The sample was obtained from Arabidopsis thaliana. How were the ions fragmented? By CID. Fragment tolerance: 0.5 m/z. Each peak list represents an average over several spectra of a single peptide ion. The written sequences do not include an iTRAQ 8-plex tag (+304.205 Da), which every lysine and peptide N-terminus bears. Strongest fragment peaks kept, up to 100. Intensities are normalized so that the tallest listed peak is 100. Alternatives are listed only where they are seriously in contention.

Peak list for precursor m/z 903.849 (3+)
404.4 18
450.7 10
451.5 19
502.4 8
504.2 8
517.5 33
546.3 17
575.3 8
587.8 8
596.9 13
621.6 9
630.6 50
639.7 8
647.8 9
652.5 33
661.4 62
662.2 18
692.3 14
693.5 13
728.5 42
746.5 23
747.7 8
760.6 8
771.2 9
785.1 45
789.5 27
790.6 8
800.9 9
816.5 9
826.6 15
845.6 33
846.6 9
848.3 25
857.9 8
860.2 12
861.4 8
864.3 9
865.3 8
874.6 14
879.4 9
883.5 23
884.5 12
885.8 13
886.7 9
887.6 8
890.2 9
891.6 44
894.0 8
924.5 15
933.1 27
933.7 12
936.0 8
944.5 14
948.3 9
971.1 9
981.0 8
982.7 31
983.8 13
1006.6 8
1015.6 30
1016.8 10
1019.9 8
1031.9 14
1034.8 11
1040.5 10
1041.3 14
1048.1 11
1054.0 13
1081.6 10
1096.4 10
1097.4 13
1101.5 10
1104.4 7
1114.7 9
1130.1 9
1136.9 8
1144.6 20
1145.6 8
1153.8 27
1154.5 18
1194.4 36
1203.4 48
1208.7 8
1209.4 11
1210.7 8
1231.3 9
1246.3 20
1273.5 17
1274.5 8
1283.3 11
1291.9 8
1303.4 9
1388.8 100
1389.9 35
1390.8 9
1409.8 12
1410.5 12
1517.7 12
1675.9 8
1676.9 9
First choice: VLIPVAHGTEPFEAVVMIDVLR [99%]
PTMs: only the fixed ones | Chemical formula: C118[13C]7H205N30[15N]O33S | Monoisotopic mass: 2708.5242 Da | Intensity explained: 43% | Cleavages seen: 15 of 21 | From protein: Protein DJ-1 homolog B (DJ1B, Q9MAH3) | Location: 55-76 | Organism: Arabidopsis thaliana | Order not fixed by the main ion series: P4-V5, A6-H7, G8-T9, D19-R22
Peak assignments: 404.4: b1, 502.4: y4, 517.5: b2, 630.6: b3, 661.4: b10++, 746.5: y6, 826.6: b5, 845.6: y7, 846.6: y7 13C, 848.3: b13++, 874.6: b14-H2O++, 883.5: b14++, 933.1: b15++, 944.5: y8, 982.7: b16++, 1015.6: y9, 1016.8: y9 13C, 1034.8: b7, 1040.5: y19++, 1048.1: b17++, 1097.4: y20++, 1144.6: y10, 1145.6: y10 13C, 1153.8: y21++, 1291.9: y11, 1388.8: y12, 1389.9: y12 13C, 1517.7: y13, 1675.9: y15, 1676.9: y15 13C